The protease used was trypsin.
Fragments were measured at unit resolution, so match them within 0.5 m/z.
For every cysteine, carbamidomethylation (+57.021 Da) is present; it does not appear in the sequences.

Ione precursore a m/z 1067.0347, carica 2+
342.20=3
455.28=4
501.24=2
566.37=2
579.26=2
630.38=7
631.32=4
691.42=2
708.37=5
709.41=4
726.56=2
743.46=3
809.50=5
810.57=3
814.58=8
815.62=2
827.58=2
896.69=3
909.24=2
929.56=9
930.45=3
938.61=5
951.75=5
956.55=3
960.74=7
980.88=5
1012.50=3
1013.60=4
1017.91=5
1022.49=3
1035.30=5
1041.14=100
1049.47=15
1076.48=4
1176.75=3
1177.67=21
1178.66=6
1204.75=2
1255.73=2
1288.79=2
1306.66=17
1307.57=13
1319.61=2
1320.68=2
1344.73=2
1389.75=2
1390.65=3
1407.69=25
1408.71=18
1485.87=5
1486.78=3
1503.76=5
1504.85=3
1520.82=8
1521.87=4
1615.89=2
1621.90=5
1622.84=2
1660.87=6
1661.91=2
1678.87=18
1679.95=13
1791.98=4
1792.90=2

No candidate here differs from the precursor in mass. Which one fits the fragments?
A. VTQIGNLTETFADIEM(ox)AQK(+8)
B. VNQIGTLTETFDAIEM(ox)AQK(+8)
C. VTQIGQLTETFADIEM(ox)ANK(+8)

It's B: VNQIGTLTETFDAIEM(ox)AQK(+8). Number of matched b and y ions: 16 for A, 25 for B and 1 for C.

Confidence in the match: 0.99
Annotation: 342.20 b3 | 455.28 b4 | 501.24 y4 | 630.38 y5 | 708.37 b7-H2O | 726.56 b7 | 743.46 y6 | 809.50 b8-H2O | 814.58 y7 | 815.62 y7 isotope | 827.58 b8 | 896.69 y16++ | 929.56 y8 | 930.45 y8 isotope | 938.61 b9-H2O | 956.55 b9 | 960.74 y17++ | 1076.48 y9 | 1176.75 a11 | 1177.67 y10 | 1178.66 y10 isotope | 1204.75 b11 | 1288.79 y11-H2O | 1306.66 y11 | 1307.57 y11 isotope | 1319.61 b12 | 1320.68 b12 isotope | 1389.75 y12-H2O | 1407.69 y12 | 1408.71 y12 isotope | 1485.87 b14-H2O | 1520.82 y13 | 1521.87 y13 isotope | 1615.89 b15-NH3 | 1621.90 y14 | 1622.84 y14 isotope | 1660.87 y15-H2O | 1678.87 y15 | 1679.95 y15 isotope | 1791.98 y16 | 1792.90 y16 isotope